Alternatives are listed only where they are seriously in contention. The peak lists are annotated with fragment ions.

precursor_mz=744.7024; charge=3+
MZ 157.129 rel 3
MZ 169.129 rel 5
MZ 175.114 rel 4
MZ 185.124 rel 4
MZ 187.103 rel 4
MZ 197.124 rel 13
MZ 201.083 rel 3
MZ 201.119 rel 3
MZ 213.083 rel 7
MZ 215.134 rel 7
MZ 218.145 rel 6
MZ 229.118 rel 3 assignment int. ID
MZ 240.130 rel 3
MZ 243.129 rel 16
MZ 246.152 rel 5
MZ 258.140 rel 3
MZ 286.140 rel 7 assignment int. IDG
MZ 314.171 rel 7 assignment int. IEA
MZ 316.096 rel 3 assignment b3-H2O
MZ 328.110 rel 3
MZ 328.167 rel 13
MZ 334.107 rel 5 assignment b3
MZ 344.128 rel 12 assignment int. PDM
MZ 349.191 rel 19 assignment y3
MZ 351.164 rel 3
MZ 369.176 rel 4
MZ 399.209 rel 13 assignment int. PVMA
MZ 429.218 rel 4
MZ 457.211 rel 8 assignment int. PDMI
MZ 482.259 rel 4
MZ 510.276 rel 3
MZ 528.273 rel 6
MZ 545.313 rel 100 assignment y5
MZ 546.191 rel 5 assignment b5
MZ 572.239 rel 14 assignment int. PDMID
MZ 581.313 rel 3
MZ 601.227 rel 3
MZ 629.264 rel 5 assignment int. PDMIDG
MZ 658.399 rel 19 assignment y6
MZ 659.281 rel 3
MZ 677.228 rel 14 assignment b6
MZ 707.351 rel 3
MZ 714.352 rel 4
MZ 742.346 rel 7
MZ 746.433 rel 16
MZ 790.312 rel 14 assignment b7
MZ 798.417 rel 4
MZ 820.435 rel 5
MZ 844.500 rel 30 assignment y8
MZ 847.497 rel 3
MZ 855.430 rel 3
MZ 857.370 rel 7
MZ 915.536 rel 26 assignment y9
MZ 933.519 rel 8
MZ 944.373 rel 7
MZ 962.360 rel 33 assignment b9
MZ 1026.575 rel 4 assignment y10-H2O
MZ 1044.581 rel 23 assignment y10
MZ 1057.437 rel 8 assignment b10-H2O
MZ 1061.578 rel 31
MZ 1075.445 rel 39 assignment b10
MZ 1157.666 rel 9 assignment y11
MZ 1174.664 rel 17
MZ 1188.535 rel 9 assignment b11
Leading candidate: MSDPDMIDGIIEAVSIPVMAK
ID confidence: almost certain
Elemental formula: C96H162N22O32S3
Theoretical neutral mass: 2231.0888 Da
Explained intensity: 63%
Bond coverage: 12 of 20
Protein match: Pyridoxal 5'-phosphate synthase subunit PdxS (pdxS, A0ABY3ZAM8)
Protein positions: 76-96
Neutral mass: 2231.085 Da
Stretches of unproven order: M1-D3, P4-D5, D8-G9, V14-S15, P17-V18, M19-K21

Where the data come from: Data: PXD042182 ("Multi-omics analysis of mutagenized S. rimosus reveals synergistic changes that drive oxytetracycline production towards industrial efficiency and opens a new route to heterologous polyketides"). Species sampled: Streptomyces rimosus subsp. rimosus. Conditions of this sample: material: cells. Digestion: trypsin. Source instrument: Q Exactive HF. Fragments with a clear isotope pattern were recalculated as singly charged ions.